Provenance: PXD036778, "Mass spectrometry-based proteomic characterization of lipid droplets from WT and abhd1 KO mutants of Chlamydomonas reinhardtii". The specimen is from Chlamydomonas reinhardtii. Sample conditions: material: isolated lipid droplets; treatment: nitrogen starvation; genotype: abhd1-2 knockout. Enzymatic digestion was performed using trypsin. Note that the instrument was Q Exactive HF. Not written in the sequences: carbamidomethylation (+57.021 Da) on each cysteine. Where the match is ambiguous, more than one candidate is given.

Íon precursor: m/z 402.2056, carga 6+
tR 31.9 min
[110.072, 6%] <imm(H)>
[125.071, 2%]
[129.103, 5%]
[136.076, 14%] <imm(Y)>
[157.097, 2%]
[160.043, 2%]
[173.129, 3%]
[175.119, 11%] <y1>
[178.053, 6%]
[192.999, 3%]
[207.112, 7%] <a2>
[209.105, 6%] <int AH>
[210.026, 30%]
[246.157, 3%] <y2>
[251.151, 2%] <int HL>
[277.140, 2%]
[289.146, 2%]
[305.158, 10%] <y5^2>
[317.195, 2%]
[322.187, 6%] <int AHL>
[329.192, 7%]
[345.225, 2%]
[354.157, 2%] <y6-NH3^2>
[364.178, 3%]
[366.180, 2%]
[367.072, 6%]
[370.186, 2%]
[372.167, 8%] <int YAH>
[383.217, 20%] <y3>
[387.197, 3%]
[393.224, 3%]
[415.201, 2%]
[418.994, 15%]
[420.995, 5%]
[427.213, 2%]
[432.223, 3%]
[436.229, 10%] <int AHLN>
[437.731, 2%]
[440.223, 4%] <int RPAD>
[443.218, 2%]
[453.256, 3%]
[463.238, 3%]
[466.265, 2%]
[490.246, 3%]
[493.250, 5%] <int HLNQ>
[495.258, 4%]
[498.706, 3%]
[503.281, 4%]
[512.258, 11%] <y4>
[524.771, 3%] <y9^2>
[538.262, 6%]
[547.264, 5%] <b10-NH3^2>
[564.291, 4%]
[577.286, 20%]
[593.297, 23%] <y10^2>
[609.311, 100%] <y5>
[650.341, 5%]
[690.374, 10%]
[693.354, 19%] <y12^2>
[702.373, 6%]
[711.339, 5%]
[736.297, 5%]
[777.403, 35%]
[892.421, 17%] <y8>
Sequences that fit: {"AYAHLNQQPSLHRPADPEHAR": 0.90}
Calculated monoisotopic mass: 2407.1894 Da
Cleavages seen: 9 of 20
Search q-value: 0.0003
Residues the ladder does not order: A1-P9, S10-L11, P14-D16